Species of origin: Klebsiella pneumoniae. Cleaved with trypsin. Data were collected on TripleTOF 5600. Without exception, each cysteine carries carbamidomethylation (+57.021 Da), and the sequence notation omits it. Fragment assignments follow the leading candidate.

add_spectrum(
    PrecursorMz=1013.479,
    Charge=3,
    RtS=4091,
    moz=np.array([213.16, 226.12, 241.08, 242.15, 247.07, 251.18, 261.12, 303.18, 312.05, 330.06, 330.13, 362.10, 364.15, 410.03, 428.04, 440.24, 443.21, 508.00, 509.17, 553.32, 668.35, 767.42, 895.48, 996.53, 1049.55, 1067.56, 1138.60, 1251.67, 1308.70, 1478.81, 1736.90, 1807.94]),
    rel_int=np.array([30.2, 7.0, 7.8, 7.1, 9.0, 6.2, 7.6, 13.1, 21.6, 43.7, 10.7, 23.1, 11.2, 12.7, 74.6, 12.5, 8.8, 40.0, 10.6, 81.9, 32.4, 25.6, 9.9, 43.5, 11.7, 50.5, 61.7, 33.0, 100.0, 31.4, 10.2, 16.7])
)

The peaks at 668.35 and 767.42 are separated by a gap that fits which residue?
With a residue mass of 99.07, valine (V) matches the gap of 99.07.

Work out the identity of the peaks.
303.18 is y2+ +QR, 440.24 is y3+ +H, 553.32 is y4+ +I, 668.35 is y5+ +D, 767.42 is y6+ +V, 895.48 is y7+ +Q, 996.53 is y8+ +T, 1067.56 is y9+ +A, 1138.60 is y10+ +A, 1308.70 is y12+ +GL, 1478.81 is y14+ +GI, 1736.90 is y16+ +EE, 1807.94 is y17+ +A, 213.16 is b2+ +IV, 443.21 is b4+ +DD, 1049.55 is y9-H2O+, 242.15 is internal-GLA, 247.07 is internal-DM, 330.13 is internal-VDD, 362.10 is internal-DDM, 364.15 is internal-FDT, 509.17 is internal-DDMF

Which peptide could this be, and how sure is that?
1. IVDDMFDTMYAEEGIGLAATQVDIHQR - near certain

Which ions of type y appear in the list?
y2, y3, y4, y5, y6, y7, y8, y9, y10, y12, y14, y16 and y17.

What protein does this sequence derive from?
Peptide deformylase (def, A6TEU0), residues 31 to 57.

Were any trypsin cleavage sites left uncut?
Zero missed sites.

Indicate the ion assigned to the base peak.
It is y12+ at m/z 1308.70: the last 12 residues (GLAATQVDIHQR), charge 1+.